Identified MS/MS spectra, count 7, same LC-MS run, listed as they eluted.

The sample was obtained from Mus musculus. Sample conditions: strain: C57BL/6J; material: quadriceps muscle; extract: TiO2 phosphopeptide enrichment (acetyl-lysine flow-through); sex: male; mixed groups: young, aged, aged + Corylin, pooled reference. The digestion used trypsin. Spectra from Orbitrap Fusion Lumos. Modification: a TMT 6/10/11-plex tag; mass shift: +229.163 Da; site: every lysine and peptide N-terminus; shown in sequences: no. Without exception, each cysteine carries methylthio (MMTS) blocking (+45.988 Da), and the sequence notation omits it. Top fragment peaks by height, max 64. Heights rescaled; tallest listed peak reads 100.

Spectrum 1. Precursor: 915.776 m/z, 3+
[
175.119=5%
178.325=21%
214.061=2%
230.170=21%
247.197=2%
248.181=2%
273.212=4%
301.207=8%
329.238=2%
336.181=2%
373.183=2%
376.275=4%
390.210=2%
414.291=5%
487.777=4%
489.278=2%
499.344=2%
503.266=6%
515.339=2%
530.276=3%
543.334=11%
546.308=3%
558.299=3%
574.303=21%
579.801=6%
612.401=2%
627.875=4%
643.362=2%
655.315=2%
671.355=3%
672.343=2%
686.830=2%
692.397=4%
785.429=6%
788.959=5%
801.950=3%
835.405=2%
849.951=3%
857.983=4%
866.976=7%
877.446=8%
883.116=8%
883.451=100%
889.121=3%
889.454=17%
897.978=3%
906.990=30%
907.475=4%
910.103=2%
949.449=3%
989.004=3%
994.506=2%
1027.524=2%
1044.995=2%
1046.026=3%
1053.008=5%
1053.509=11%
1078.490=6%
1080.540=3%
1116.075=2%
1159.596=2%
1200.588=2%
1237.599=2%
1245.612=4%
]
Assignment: AIEPQKEEADENYNS[+79.9663]VNTR
Assignment confidence: 99%
Bond coverage: 10 of 18
Measured neutral mass: 2744.306 Da
Fragment annotation: y1 = 175.119, y3 = 390.210, y4 = 489.278, b1 = 301.207, b2 = 414.291, b3 = 543.334, b7++ = 627.875, b8++ = 692.397, b10++ = 785.429, b11++ = 849.951, y3-NH3 = 373.183, y5-H3PO4 = 558.299, y6-H3PO4 = 672.343, y7-H3PO4 = 835.405, y8-H3PO4 = 949.449, y9-H3PO4 = 1078.490, y16-H3PO4++ = 1053.008, a1 = 273.212, a3 = 515.339, p-H3PO4+++ = 883.116, p-NH3+++ = 910.103, tag ion = 230.170, y16-H3PO4++ M+1 = 1053.509

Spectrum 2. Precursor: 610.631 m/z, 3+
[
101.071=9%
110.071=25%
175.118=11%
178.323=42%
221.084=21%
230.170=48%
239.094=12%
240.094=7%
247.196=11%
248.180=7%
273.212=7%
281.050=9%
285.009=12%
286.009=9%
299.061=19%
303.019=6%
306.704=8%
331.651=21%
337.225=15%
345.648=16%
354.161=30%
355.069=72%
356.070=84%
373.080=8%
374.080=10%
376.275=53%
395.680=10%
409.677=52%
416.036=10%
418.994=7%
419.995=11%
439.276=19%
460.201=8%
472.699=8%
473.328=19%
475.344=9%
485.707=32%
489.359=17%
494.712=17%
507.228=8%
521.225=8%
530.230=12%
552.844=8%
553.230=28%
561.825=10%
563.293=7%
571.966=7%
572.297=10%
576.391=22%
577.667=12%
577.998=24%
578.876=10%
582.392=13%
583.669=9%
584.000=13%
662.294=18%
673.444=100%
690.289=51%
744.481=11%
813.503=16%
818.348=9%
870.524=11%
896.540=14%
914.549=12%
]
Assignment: SCSHQTS[+79.9663]APSLK
Assignment confidence: 98%
Bond coverage: 9 of 11
Measured neutral mass: 1828.871 Da
Fragment annotation: y1 = 376.275, y2 = 489.359, y3 = 576.391, y4 = 673.444, y4++ = 337.225, y5 = 744.481, b3 = 553.230, b4 = 690.289, b4++ = 345.648, b5 = 818.348, b5++ = 409.677, b6++ = 460.201, y6-H3PO4 = 813.503, y7-H3PO4 = 914.549, b7-H3PO4++ = 494.712, b8-H3PO4++ = 530.230, a4 = 662.294, Q immonium = 101.071, H immonium = 110.071, tag ion = 230.170

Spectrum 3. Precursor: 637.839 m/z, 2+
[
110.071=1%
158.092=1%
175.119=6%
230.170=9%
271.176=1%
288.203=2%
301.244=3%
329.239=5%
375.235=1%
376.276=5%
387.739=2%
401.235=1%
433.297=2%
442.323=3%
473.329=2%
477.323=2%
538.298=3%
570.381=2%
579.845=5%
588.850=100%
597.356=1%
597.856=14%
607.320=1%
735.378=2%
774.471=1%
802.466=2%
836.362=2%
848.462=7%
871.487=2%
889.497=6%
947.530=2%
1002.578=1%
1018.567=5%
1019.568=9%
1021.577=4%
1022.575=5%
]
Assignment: VIQS[+79.9663]YSIR
Assignment confidence: 99%
Bond coverage: 7 of 7
Measured neutral mass: 1273.663 Da
Fragment annotation: y1 = 175.119, y2 = 288.203, y3 = 375.235, y4 = 538.298, b1 = 329.239, b2 = 442.323, b3 = 570.381, y1-NH3 = 158.092, y2-NH3 = 271.176, y5-H3PO4 = 607.320, y6-H3PO4 = 735.378, y7-H3PO4 = 848.462, b5-H3PO4 = 802.466, b6-H3PO4 = 889.497, b7-H3PO4 = 1002.578, a1 = 301.244, p-H3PO4++ = 588.850, tag ion = 230.170

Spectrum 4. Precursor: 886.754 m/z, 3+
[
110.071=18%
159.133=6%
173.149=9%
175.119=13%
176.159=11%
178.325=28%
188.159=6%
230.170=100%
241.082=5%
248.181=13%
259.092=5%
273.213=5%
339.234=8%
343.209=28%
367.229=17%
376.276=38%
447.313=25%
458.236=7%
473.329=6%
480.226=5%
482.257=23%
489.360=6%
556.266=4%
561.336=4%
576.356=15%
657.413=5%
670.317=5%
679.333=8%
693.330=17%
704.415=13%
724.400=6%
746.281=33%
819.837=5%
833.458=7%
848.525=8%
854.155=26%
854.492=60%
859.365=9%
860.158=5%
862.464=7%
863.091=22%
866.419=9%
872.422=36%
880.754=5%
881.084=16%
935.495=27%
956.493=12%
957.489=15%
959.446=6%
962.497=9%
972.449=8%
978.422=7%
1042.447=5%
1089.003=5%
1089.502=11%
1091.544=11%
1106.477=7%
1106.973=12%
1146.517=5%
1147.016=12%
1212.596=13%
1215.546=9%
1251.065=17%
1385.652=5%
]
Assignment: HDCDLLREQYEEEM[+15.9949]EAK
Assignment confidence: 90%
Bond coverage: 9 of 16
Measured neutral mass: 2657.240 Da
Fragment annotation: y1 = 376.276, y2 = 447.313, y3 = 576.356, y15++ = 1089.003, y16++ = 1146.517, b1 = 367.229, b2 = 482.257, b4 = 746.281, b5 = 859.365, b6 = 972.449, b9 = 1385.652, b9++ = 693.330, b7-NH3++ = 556.266, a1 = 339.234, H immonium = 110.071, tag ion = 230.170, y15++ M+1 = 1089.502, y16++ M+1 = 1147.016

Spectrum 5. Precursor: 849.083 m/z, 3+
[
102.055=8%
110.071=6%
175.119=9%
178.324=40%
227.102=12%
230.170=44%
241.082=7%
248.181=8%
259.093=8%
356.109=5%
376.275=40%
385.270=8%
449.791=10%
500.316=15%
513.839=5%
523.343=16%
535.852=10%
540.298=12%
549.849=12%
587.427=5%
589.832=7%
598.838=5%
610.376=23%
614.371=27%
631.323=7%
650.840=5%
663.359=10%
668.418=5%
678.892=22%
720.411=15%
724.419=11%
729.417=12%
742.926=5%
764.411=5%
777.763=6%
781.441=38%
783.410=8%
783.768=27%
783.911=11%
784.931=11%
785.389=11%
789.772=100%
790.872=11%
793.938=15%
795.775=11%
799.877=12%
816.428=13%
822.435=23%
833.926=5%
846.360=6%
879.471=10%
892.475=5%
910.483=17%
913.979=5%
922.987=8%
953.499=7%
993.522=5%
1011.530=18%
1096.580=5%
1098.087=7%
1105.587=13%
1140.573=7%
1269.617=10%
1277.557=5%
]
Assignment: KLS[+79.9663]ETVEET[+79.9663]EGNSFK
Assignment confidence: 90%
Competing matches: KLS[+79.9663]ET[+79.9663]VEETEGNSFK - 5%
Bond coverage: 9 of 14
Measured neutral mass: 2544.227 Da
Fragment annotation for the first candidate: y1 = 376.275, y2 = 523.343, y3 = 610.376, y4 = 724.419, y5 = 781.441, y6 = 910.483, b1 = 587.427, b6++ = 598.838, b7++ = 663.359, y5-NH3 = 764.411, y6-H2O = 892.475, y7-H3PO4 = 993.522, b3-H3PO4++ = 385.270, b4-H3PO4++ = 449.791, b5-H3PO4++ = 500.316, b5-H2O++ = 540.298, b6-H3PO4++ = 549.849, b6-H2O++ = 589.832, b7-H3PO4++ = 614.371, b8-H3PO4++ = 678.892, b10-H3PO4++ = 833.926, p-H3PO4+++ = 816.428, E immonium = 102.055, tag ion = 230.170

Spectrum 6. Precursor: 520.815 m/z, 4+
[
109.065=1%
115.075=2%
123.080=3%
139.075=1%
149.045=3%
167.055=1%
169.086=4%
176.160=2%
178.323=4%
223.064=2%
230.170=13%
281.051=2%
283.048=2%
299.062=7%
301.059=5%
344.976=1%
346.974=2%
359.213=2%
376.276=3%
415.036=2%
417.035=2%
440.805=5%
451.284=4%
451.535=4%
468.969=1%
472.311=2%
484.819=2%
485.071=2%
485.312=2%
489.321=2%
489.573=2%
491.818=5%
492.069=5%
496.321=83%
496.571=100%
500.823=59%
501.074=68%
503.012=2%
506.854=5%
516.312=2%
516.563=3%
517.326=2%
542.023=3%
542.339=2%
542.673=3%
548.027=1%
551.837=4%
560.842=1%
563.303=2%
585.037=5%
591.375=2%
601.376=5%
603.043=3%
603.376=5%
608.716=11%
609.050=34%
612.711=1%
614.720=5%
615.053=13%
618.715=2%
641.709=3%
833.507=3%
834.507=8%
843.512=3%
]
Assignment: EGFLKS[+79.9663]FKK
Assignment confidence: 98%
Bond coverage: 5 of 8
Measured neutral mass: 2079.231 Da
Fragment annotation: y1 = 376.276, y3++ = 440.805, b1 = 359.213, b3 = 563.303, b5++ = 517.326, b6-H3PO4++ = 551.837, p-H3PO4++++ = 496.321, p-H2O++++ = 516.312, p-NH3++++ = 516.563, tag ion = 230.170, p-H3PO4++++ M+1 = 496.571

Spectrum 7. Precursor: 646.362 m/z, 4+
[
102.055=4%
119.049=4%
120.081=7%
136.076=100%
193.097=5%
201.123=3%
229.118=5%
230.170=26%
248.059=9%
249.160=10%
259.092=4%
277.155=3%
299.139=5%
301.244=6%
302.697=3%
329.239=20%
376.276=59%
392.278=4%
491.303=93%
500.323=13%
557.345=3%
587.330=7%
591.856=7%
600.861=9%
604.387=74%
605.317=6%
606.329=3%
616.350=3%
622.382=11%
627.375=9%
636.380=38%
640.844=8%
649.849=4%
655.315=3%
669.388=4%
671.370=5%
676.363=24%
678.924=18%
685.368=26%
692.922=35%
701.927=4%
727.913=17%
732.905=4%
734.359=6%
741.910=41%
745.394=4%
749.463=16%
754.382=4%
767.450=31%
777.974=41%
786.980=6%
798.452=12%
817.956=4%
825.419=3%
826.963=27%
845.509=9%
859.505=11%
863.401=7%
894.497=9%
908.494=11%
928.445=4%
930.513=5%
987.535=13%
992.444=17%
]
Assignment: VPKFS[+79.9663]GGSAIIGYYLDK
Assignment confidence: 99%
Bond coverage: 12 of 16
Measured neutral mass: 2581.419 Da
Fragment annotation: y1 = 376.276, y2 = 491.303, y3 = 604.387, y3++ = 302.697, y4 = 767.450, y5 = 930.513, y6 = 987.535, b1 = 329.239, b3++ = 392.278, b7++ = 606.329, b8++ = 649.849, b9++ = 685.368, b10++ = 741.910, b11++ = 798.452, b12++ = 826.963, b13++ = 908.494, b5-H3PO4++ = 500.323, b7-H3PO4++ = 557.345, b8-H3PO4++ = 600.861, b8-H2O++ = 640.844, b9-H3PO4++ = 636.380, b9-H2O++ = 676.363, b10-H3PO4++ = 692.922, b10-H2O++ = 732.905, b11-H3PO4++ = 749.463, b12-H3PO4++ = 777.974, b12-H2O++ = 817.956, b13-H3PO4++ = 859.505, a1 = 301.244, internal LD-CO = 201.123, internal LD = 229.118, internal YL-CO = 249.160, internal YL = 277.155, F immonium = 120.081, Y immonium = 136.076, tag ion = 230.170